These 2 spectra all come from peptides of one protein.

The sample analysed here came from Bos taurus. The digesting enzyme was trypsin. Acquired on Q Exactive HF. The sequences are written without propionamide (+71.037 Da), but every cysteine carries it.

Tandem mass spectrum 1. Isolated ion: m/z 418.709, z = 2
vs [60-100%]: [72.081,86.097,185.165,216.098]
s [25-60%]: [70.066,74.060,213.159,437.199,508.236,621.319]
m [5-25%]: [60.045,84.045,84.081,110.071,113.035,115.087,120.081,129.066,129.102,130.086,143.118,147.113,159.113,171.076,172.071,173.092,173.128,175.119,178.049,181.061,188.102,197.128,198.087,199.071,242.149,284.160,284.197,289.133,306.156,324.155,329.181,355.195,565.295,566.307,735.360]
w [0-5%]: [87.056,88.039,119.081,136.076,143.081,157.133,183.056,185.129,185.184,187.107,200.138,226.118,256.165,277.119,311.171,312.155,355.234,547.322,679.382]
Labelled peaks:
86.097	Imm-L/I
216.098	b2
508.236	y4
74.060	a1
437.199	y3
621.319	y5
175.119	y1
199.071	b2-NH3
289.133	y2-NH3
306.156	y2
198.087	b2-H2O
188.102	a2
735.360	y6
329.181	b3
185.129	int LA
311.171	b3-H2O
87.056	Imm-N
312.155	b3-NH3
157.133	int LA-CO
Possible peptides:
- TNLAMMR	99%

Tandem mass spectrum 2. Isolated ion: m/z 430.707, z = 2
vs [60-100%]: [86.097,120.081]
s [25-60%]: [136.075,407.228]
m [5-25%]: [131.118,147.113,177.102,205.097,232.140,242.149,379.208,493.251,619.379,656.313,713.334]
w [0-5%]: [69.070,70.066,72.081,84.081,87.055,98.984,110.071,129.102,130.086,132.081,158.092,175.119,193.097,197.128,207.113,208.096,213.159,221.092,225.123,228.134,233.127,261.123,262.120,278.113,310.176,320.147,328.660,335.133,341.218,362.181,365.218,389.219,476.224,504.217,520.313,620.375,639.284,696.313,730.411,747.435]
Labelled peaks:
120.081	Imm-F
136.075	Imm-Y
713.334	y6
493.251	y4
656.313	y5
205.097	b2
177.102	a2
379.208	y3
232.140	y2
476.224	y4-NH3
175.119	y1
193.097	int GY-CO
278.113	int YN
362.181	y3-NH3
696.313	y6-NH3
320.147	y5-NH3²⁺
328.660	y5²⁺
335.133	int GYN
158.092	y1-NH3
221.092	int GY
262.120	int NF
639.284	y5-NH3
87.055	Imm-N
Possible peptides:
- FGYNFGR	99%

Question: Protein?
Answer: Phosphoenolpyruvate carboxykinase [GTP], mitochondrial (PCK2, F1MDS3).

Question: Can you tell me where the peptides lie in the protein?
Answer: TNLAMMR (309-315), FGYNFGR (504-510).

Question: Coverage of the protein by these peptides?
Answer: 14 out of 640 residues (2%).